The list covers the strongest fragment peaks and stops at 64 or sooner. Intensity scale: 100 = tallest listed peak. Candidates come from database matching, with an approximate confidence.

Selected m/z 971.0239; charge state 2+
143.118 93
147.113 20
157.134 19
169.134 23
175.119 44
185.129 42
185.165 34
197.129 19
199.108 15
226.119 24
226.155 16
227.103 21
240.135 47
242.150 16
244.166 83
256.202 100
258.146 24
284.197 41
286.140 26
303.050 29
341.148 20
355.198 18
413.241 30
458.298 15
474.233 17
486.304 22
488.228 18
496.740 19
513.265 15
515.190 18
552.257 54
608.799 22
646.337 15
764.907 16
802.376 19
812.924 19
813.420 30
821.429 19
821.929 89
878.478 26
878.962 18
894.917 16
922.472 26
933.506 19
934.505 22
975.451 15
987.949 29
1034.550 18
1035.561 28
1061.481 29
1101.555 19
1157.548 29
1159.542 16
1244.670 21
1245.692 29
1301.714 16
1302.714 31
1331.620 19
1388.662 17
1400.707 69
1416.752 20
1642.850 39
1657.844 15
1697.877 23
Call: [+57.0215]-IIEKPMHIGFLTMEPK
Confidence in the match: 0.35
Alternative assignments: something unlisted, 0.65
Observed mass: 1940.033 Da
Fragment assignments: 147.113 -> y1, 244.166 -> y2, 922.472 -> y8, 1035.561 -> y9, 1400.707 -> y12, 764.907 -> y13++, 1657.844 -> y14, 284.197 -> b2, 413.241 -> b3, 1697.877 -> b14, 226.155 -> y2-H2O, 355.198 -> y3-H2O, 143.118 -> a1, 256.202 -> a2

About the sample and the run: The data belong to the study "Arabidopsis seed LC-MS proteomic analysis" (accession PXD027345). The sample was sourced from Arabidopsis thaliana. Digestion protease: trypsin. Fragment spectra were generated by HCD and measured on Q Exactive HF.